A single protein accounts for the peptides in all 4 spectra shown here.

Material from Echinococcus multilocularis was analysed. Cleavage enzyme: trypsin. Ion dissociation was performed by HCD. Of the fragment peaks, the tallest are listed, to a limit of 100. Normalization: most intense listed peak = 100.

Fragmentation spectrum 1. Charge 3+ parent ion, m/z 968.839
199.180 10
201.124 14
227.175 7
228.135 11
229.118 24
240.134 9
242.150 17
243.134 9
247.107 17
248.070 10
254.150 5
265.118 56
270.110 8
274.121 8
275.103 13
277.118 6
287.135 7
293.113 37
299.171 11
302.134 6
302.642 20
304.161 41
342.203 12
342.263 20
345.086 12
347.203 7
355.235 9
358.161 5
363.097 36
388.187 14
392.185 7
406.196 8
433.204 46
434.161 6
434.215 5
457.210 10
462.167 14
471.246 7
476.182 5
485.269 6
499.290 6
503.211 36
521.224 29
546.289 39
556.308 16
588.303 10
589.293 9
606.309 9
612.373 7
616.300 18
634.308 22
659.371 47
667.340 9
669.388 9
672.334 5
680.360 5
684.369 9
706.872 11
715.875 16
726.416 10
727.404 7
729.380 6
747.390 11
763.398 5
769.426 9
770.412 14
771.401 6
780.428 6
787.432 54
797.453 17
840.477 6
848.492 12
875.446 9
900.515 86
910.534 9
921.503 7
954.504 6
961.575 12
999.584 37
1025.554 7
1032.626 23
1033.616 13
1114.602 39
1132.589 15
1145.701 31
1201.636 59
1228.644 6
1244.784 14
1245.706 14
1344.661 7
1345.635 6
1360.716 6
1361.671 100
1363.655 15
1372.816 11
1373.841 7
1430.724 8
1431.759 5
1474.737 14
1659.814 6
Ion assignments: int IL-CO (199.180); int LD-CO (201.124); int IL (227.175); int LN (228.135); int LD (229.118); int LQ (242.150); int EL (243.134); int C[Carbamidomethyl]S (248.070); a2 (265.118); int IC[Carbamidomethyl] (274.121); b2-H2O (275.103); y2-NH3 (287.135); b2 (293.113); int LNA (299.171); int SDV (302.134); y2 (304.161); int LDI (342.203); int C[Carbamidomethyl]SD-H2O (345.086); int ILQ (355.235); int C[Carbamidomethyl]SD (363.097); b3-H2O (388.187); b3 (406.196); y3 (433.204); int C[Carbamidomethyl]SDV (462.167); int IC[Carbamidomethyl]SD (476.182); int KELN (485.269); int LQKE (499.290); b4-H2O (503.211); b4 (521.224); y4 (546.289); a5 (606.309); b5-H2O (616.300); b5 (634.308); y5 (659.371); y11-H2O^2 (672.334); b11^2 (680.360); b12-H2O^2 (706.872); b12^2 (715.875); b6-H2O (729.380); b6 (747.390); y6-H2O (769.426); y6-NH3 (770.412); y6 (787.432); b7 (875.446); y7 (900.515); y8 (999.584); y9 (1114.602); b9 (1132.589); y10 (1201.636); b10-NH3 (1228.644); y11-NH3 (1344.661); y11 (1361.671); y12 (1474.737); y14 (1659.814)
Likeliest peptide: EYLDILQKELNAIC[Carbamidomethyl]SDVLQLIEER [99%]
Probable co-eluting peptide: GTEFEGAVIALFQLLATR [z=2] - y3 (347.203); y7 (848.492); y8 (961.575); y10 (1145.701)

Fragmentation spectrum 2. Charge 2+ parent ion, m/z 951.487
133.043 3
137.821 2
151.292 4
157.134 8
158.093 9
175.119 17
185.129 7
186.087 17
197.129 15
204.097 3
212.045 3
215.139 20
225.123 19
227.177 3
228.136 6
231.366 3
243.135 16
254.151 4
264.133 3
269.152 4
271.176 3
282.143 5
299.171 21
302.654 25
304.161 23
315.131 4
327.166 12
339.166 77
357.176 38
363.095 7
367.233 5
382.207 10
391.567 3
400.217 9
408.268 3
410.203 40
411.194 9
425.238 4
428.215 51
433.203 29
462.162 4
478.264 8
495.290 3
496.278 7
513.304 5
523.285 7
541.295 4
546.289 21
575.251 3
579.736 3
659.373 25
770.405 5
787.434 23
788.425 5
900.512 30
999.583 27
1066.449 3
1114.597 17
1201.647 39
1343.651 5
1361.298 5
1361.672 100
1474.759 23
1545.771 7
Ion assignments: immonium C(cam) (133.043); int AI-CO (157.134); y1-NH3 (158.093); y1 (175.119); int AI (185.129); int NA (186.087); a2 (215.139); b2-H2O (225.123); int LI (227.177); int LN (228.136); b2 (243.135); int LNA (299.171); y2 (304.161); b3-H2O (339.166); b3 (357.176); int C[Carbamidomethyl]SD (363.095); a4 (400.217); b4-H2O (410.203); b4-NH3 (411.194); b4 (428.215); y3 (433.203); int C[Carbamidomethyl]SDV (462.162); a5 (513.304); b5-H2O (523.285); b5 (541.295); y4 (546.289); y5 (659.373); y6-NH3 (770.405); y6 (787.434); y7 (900.512); y8 (999.583); y9 (1114.597); y10 (1201.647); y11-H2O (1343.651); y11 (1361.672); y12 (1474.759); y13 (1545.771)
Likeliest peptide: ELNAIC[Carbamidomethyl]SDVLQLIEER [99%]

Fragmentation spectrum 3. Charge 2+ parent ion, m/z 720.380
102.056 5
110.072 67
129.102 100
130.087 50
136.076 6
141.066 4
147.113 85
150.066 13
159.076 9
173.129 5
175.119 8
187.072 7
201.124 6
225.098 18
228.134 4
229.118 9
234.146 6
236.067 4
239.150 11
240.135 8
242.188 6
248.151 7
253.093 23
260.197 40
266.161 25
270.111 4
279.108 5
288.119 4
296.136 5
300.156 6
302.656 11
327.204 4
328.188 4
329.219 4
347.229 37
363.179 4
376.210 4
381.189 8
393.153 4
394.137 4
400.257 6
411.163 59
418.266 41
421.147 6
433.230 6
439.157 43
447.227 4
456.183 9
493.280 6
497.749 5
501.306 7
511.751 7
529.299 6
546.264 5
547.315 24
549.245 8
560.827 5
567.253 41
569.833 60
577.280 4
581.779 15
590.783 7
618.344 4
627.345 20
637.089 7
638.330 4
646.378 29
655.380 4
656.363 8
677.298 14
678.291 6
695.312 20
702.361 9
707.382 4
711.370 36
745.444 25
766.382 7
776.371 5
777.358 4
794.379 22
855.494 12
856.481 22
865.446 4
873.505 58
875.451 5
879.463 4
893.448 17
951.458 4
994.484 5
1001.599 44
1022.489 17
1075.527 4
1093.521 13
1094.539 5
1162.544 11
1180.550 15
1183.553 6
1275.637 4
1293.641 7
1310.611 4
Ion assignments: immonium E (102.056); immonium H (110.072); y1-H2O (129.102); y1-NH3 (130.087); y1 (147.113); a2 (159.076); int SL-CO (173.129); b2 (187.072); int SL (201.124); int DH-CO (225.098); int QV (228.134); int VE (229.118); y2-H2O (242.188); int DH (253.093); y2 (260.197); int HK (266.161); int EAS-H2O (270.111); int EAS (288.119); int VEA (300.156); int QVV (327.204); int VVE (328.188); y3-H2O (329.219); y3 (347.229); int DHK (381.189); y4-H2O (400.257); a4 (411.163); y4 (418.266); b4-H2O (421.147); b4 (439.157); b8^2 (447.227); y9^2 (501.306); b9^2 (511.751); y5-H2O (529.299); b5-H2O (549.245); y10-H2O^2 (560.827); b5 (567.253); y10^2 (569.833); b11-H2O^2 (581.779); b11^2 (590.783); y11-H2O^2 (618.344); y11^2 (627.345); y6 (646.378); b6-H2O (677.298); b6-NH3 (678.291); b6 (695.312); prec-H2O^2 (711.370); y7 (745.444); a7 (766.382); b7-H2O (776.371); b7-NH3 (777.358); b7 (794.379); y8-H2O (855.494); y8-NH3 (856.481); y8 (873.505); b8 (893.448); y9 (1001.599); b9 (1022.489); b10-H2O (1075.527); b10 (1093.521); b11-H2O (1162.544); b11 (1180.550); b12-H2O (1275.637); b12 (1293.641)
Likeliest peptide: GEDHKQVVEASLK [99%]

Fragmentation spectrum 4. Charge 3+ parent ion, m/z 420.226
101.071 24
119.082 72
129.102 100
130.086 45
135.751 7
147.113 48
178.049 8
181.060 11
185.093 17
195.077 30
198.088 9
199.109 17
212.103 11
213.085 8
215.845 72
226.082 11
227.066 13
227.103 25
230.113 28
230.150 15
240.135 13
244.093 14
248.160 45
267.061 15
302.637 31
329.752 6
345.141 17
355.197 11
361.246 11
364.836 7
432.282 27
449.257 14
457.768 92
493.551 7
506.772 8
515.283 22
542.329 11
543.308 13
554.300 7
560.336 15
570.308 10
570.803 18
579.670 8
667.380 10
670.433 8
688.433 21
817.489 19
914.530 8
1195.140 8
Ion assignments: immonium Q (101.071); y1-H2O (129.102); y1-NH3 (130.086); y1 (147.113); int PE-CO (199.109); b2-H2O (212.103); b2-NH3 (213.085); int PE (227.103); b2 (230.113); y2-H2O (230.150); int QD (244.093); y2 (248.160); b3 (345.141); int PEK (355.197); y3 (361.246); y4 (432.282); y8-NH3^2 (449.257); y8^2 (457.768); y9-NH3^2 (506.772); y9^2 (515.283); y5-H2O (542.329); y5-NH3 (543.308); y5 (560.336); y10-H2O^2 (570.308); y10-NH3^2 (570.803); int PEKQAL (667.380); y6 (688.433); y8 (914.530)
Likeliest peptide: TQDPEKQALTK [99%]

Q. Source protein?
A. 14-3-3 protein zeta:delta (EmuJ_001060100, A0A068YL65).

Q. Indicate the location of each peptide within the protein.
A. TQDPEKQALTK (84-94), EYLDILQKELNAICSDVLQLIEER (95-118), ELNAICSDVLQLIEER (103-118), GEDHKQVVEASLK (149-161).

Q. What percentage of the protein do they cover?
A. 19% of the protein: 48 of 256 residues.